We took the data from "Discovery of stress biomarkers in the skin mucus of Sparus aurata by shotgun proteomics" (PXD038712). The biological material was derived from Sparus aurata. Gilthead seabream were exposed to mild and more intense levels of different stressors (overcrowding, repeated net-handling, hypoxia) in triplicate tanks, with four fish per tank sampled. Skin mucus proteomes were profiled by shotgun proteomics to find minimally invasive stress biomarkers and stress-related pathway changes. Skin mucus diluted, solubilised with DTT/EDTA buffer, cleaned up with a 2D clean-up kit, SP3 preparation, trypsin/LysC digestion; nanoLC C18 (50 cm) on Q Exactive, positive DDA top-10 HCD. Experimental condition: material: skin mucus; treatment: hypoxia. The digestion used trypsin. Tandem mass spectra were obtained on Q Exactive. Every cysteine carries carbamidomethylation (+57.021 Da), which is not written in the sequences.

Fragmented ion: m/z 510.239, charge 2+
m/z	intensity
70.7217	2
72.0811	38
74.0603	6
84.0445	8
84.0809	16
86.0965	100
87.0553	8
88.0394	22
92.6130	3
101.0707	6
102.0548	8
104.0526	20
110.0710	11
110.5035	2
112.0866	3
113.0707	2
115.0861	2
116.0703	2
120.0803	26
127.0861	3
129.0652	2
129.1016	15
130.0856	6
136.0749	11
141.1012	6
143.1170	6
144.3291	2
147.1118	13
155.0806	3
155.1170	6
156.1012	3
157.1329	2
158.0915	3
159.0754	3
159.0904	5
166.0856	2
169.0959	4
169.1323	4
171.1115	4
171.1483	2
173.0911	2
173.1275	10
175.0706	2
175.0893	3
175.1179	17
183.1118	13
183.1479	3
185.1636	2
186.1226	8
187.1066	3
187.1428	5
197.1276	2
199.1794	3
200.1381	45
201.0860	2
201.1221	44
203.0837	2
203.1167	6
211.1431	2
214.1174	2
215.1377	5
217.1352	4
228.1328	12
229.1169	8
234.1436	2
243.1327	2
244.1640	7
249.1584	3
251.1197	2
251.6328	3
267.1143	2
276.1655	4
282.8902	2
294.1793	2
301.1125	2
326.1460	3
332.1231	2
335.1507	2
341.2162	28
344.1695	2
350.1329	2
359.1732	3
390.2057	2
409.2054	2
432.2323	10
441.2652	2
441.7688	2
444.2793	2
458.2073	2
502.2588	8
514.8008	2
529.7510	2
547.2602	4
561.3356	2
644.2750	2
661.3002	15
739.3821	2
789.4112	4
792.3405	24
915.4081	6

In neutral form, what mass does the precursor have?
Multiplying (m/z − 1.00728) by 2 gives a neutral mass of 1018.463 Da.

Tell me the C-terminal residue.
Arginine, i.e. R.

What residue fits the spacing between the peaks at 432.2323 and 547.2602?
The step is 115.0279; aspartate (D) has residue mass 115.0269 and matches it.

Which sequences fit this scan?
{"NLMNDAWR": "confident, 99%"}

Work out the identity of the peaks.
86.10,Imm-L/I
87.06,a1
88.04,Imm-D
104.05,Imm-M
112.09,Imm-R-NH3
158.09,y1-NH3
159.09,Imm-W
175.12,y1
200.14,a2
228.13,b2
301.11,int. NDA
344.17,y2-NH3
359.17,b3
432.23,y3
547.26,y4
644.28,y5-NH3
661.30,y5
792.34,y6

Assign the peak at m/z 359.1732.
m/z 359.1732: b3, the first 3 residues (NLM), charge 1+.

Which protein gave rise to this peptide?
Insulin-degrading enzyme (IDE, A0A671UB15), residues 190 to 197.